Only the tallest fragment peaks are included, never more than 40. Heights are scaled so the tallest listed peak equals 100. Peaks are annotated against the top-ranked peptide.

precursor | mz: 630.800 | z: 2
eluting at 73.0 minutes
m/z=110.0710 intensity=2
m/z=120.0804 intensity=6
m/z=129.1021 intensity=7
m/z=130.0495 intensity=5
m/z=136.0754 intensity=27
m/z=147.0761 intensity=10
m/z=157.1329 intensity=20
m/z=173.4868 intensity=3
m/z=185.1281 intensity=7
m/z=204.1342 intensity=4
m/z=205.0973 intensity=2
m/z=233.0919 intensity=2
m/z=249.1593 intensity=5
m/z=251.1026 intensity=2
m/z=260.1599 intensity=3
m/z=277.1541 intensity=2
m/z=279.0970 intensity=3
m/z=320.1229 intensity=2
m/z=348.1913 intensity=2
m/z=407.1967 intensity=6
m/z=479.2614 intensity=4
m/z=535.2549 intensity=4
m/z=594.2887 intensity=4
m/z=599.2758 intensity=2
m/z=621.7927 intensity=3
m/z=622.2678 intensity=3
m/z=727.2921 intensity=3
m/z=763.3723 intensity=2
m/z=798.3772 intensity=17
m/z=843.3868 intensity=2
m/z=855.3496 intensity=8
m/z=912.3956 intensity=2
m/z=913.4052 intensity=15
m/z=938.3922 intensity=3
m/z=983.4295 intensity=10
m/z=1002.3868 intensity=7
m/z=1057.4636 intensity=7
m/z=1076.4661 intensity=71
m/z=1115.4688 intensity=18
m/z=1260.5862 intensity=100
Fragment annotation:
immonium F: 120.0804
immonium Y: 136.0754
a2+: 157.1329
b2+: 185.1281
y2+: 204.1342
int GF: 205.0973
int IY-CO: 249.1593
int YD-CO: 251.1026
int IY: 277.1541
int YD: 279.0970
int DGF: 320.1229
b3+: 348.1913
y5+: 479.2614
y6+: 594.2887
parent-H2O++: 621.7927
y8+: 798.3772
y9+: 913.4052
b10+: 1057.4636
y10+: 1076.4661
parent+: 1260.5862
Top hit: AIYDGFDGFAKG
Confidence in the match: confident, 99%
Modified residues: none | Calculated monoisotopic mass: 1259.5823 Da | Matched intensity: 75% | Backbone bonds with an ion: 6 of 11 | Species: Homo sapiens | Order not shown by the fragments: A1-I2, G5-F6, G8-A10, K11-G12
Apparently also in the isolation window: YGYDDLQM(+15.99)LQ/2 at m/z 631.27, with y1+ 147.0761, y2+ 260.1599, y3+ 407.1967, y4+ 535.2549, b6+ 727.2921, b7+ 855.3496, b8+ 1002.3868, b9+ 1115.4688

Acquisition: Taxon: Homo sapiens. Sample details: run type: fraction series; strain: SK-N-MC expressing HLA-A*02:01; material: cells; health: Ewing sarcoma; treatment: untreated; extract: HLA class I peptides (bb7.2 immunoprecipitation); fraction: 3. These are peptides measured without any protease digest. Tandem mass spectra were obtained on Orbitrap Fusion.